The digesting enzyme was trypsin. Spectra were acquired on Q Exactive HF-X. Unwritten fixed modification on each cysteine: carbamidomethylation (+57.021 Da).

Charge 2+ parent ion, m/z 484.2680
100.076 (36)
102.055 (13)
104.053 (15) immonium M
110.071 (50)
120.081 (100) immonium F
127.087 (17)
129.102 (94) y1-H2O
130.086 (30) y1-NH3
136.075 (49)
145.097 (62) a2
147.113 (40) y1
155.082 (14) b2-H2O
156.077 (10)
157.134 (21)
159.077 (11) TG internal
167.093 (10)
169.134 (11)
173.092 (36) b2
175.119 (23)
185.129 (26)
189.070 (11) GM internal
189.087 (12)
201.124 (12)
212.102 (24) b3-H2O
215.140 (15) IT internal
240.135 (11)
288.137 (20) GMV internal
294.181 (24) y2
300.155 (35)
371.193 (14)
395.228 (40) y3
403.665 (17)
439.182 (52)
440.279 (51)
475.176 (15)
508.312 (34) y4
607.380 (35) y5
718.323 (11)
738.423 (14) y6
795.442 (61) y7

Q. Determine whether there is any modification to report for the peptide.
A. None.

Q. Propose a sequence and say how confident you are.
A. ATGMVITFK
ID confidence: very strong

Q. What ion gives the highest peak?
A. Peak at m/z 120.081, assigned immonium F: the immonium ion of phenylalanine.

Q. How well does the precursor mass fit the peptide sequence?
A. +0.6 ppm, based on a calculated m/z of 484.2677.